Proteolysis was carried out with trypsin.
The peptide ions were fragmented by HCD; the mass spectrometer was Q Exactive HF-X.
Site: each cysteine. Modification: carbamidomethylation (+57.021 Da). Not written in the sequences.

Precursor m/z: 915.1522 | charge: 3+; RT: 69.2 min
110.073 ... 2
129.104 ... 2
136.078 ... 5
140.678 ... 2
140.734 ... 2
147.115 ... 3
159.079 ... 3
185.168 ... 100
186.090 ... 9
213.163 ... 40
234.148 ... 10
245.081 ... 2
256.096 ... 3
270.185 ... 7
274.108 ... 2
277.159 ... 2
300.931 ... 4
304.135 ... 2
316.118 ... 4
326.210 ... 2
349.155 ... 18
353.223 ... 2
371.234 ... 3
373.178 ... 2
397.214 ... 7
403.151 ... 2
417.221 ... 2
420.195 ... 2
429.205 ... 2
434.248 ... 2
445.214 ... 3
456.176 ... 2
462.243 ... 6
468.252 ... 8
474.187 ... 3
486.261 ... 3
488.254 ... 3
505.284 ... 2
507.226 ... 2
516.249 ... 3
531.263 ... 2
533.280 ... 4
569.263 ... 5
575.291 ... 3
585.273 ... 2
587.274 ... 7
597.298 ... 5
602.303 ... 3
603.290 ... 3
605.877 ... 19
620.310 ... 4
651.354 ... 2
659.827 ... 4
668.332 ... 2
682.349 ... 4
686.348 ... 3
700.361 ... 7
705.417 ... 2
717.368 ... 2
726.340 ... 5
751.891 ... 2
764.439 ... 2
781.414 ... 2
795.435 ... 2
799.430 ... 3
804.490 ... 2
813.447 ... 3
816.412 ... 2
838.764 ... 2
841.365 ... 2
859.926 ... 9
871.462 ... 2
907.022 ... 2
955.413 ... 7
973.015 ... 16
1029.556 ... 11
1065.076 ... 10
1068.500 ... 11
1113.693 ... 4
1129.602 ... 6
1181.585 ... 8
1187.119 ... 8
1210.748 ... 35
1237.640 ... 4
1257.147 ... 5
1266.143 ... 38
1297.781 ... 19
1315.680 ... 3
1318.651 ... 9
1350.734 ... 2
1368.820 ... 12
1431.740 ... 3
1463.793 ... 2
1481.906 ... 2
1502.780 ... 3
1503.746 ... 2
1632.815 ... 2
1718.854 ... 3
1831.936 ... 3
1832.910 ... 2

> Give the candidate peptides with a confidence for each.
LVGTDEALILSEALHLLNDEEAYSK (99%)

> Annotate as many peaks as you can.
a2+	185.168
b2+	213.163
y23++	1266.143
y17++	973.015
y9+	1068.500
y18++	1029.556
y19++	1065.076
y2+	234.148
y15++	859.926
y11+	1318.651
y10+	1181.585
y21++	1187.119
y4+	468.252
y8+	955.413
b3+	270.185
y3+	397.214
y20++	1129.602
imm. Y	136.078
y6+	726.340
y5+	597.298
y23-H2O++	1257.147
y22++	1237.640
internal DEA	316.118
y11++	659.827
y15+	1718.854
b5+	486.261
internal GTD-H2O	256.096
y12+	1431.740
b7+	686.348
y24++	1315.680
y16+	1831.936
y1+	147.115
b4+	371.234
b8+	799.430
internal GT	159.079
y13+	1502.780
internal DEAL	429.205
b7-H2O+	668.332
y7+	841.365
internal DE	245.081
y1-H2O+	129.104
imm. H	110.073
b8-H2O+	781.414
internal GTDE	403.151
y14++	816.412
internal GTD	274.108
b4-H2O+	353.223
y13++	751.891
internal VGTD	373.178

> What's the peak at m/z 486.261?
The peak at m/z 486.261 is b5+: the first 5 residues (LVGTD), charge 1+.

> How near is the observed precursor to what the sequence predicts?
+14.0 ppm, based on a calculated m/z of 915.1394.

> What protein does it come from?
UDP-N-acetylglucosamine 2-epimerase (non-hydrolyzing) (mnaA, A0A2X0PVK8, Brochothrix thermosphacta), residues 342 to 366; it is shared, with other genes numbering 1.